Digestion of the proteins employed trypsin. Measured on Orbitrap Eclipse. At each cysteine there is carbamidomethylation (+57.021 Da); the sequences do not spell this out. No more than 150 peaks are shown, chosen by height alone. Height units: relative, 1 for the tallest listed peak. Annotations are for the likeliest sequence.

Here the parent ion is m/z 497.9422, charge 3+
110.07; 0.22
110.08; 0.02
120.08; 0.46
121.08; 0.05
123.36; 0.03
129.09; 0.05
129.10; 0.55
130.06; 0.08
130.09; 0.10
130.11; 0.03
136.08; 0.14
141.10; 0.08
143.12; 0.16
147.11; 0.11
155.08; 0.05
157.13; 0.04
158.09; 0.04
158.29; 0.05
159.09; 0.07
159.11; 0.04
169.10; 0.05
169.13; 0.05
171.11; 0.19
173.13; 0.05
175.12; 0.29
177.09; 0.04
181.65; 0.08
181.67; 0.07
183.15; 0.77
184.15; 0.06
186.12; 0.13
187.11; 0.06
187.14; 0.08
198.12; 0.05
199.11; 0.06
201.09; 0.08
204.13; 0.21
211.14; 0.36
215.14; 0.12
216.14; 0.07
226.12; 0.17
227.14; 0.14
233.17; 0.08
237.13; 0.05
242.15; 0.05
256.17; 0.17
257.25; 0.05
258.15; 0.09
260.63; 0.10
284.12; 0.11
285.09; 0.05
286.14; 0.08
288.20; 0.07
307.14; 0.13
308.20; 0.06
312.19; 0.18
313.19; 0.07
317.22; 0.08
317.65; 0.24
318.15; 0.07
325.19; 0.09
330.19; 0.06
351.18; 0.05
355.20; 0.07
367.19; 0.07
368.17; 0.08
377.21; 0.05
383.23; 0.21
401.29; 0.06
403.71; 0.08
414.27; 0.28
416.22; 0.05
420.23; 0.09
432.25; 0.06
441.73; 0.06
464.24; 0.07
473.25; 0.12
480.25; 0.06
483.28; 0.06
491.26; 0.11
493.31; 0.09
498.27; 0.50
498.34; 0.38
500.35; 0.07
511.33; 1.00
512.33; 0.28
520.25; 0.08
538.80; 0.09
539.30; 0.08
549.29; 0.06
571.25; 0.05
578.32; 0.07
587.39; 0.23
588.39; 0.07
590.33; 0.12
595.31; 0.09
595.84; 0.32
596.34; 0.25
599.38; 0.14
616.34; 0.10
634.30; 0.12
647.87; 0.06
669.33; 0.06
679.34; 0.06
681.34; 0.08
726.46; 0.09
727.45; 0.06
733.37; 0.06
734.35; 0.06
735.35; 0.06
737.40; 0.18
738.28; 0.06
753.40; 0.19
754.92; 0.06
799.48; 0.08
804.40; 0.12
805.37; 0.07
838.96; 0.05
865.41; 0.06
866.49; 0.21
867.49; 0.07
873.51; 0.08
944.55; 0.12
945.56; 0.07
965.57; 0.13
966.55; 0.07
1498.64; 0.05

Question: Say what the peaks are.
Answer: 175.12 (y1+ +R), 616.34 (y5+), 753.40 (y6+ +H), 377.21 (y6++), 866.49 (y7+ +L), 965.57 (y8+ +V), 483.28 (y8++), 595.84 (y10++ +PQ), 171.11 (b2+ +VA), 158.09 (y1-NH3+), 538.80 (y9-NH3++), 143.12 (a2+), 110.07 (immonium H), 539.30 (y9-NH3++ 13C), 596.34 (y10++ 13C), 867.49 (y7+ 13C)

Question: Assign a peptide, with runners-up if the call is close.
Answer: VAMPQVLHDVVQR (confidence 0.99)